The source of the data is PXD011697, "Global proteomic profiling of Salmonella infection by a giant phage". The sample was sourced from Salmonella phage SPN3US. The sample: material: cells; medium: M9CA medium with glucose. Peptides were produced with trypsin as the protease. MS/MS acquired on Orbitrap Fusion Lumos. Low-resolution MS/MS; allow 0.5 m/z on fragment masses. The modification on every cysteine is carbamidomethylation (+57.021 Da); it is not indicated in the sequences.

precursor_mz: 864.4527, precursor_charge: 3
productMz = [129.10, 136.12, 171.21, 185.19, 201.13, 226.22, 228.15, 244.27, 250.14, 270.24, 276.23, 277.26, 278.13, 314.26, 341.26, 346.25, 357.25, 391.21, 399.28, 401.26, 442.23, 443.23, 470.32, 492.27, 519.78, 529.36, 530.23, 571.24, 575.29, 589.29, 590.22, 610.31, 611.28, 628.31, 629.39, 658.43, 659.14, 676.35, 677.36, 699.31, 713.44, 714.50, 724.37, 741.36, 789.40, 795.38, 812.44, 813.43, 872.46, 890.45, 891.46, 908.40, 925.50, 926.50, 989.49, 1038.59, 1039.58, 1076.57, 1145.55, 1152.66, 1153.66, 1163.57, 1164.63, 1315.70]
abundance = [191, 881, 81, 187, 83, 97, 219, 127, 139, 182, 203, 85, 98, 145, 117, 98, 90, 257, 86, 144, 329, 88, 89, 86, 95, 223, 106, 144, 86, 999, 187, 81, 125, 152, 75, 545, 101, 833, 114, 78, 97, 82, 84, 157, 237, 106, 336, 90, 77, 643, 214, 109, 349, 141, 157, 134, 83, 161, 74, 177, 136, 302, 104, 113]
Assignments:
* 589.29 = y5
* 136.12 = imm Y
* 676.35 = y6
* 890.45 = y8
* 658.43 = b12^2+
* 925.50 = b9
* 812.44 = b8
* 1163.57 = y11
* 391.21 = y3
* 789.40 = y7
* 891.46 = y8 isotope
* 276.23 = y2
* 590.22 = y5 isotope
* 270.24 = b3
* 1152.66 = b11
* 1076.57 = y10
* 989.49 = y9
* 741.36 = b7
* 628.31 = b6
* 926.50 = b9 isotope
* 1153.66 = b11 isotope
* 1038.59 = b10
* 611.28 = b6-NH3
* 677.36 = y6 isotope
* 1315.70 = b12
* 795.38 = b8-NH3
* 1164.63 = y11 isotope
* 713.44 = a7
* 813.43 = b8 isotope
* 492.27 = y4
* 399.28 = b4
* 724.37 = b7-NH3
* 1039.58 = b10 isotope
* 171.21 = b2
* 610.31 = b6-H2O
* 872.46 = y8-H2O
* 629.39 = b6 isotope
* 1145.55 = y11-H2O
Proposed peptides:
1) LGVENDIALLNYLSSVTLSPTDKE, high
Molecular formula: C114H187N27O41 | Bond coverage: 20 of 23 | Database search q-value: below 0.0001 | Precursor neutral mass: 2590.336 Da | Order not fixed by the main ion series: L1-G2, N5-D6, K23-E24